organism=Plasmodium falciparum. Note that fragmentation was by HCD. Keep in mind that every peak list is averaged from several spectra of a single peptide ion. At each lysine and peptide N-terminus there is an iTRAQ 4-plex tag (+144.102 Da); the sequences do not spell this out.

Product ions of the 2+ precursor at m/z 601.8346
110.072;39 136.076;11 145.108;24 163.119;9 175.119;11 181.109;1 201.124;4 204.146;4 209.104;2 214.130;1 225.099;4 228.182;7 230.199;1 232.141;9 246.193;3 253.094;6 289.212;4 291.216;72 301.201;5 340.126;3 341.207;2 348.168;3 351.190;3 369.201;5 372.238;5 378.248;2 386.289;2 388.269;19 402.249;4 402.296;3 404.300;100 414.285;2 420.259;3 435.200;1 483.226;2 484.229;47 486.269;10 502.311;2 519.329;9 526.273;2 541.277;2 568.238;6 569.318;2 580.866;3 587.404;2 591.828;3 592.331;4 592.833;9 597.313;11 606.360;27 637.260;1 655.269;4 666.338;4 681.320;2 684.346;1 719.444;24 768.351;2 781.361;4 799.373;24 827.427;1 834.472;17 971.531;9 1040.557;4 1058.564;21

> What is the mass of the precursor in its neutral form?
The m/z less the proton mass (1.00728), all multiplied by 2, is 1201.655 Da.

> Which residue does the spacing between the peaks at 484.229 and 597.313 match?
The spacing comes out at 113.084. That corresponds to leucine or isoleucine (L/I), residue mass 113.084.

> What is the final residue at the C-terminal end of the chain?
That is lysine (K).

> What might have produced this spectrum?
  SHDISDIK: firm, 99%

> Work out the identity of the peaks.
291.22  y1
404.30  y2
519.33  y3
606.36  y4
719.44  y5
834.47  y6
971.53  y7
486.27  y7++
232.14  b1
369.20  b2
484.23  b3
597.31  b4
684.35  b5
799.37  b6
386.29  y2-H2O
351.19  b2-H2O
666.34  b5-H2O
781.36  b6-H2O
204.15  a1
341.21  a2
569.32  a4
592.83  prec-H2O++
201.12  IS internal
225.10  HD-CO internal
253.09  HD internal
110.07  imm H
145.11  tag ion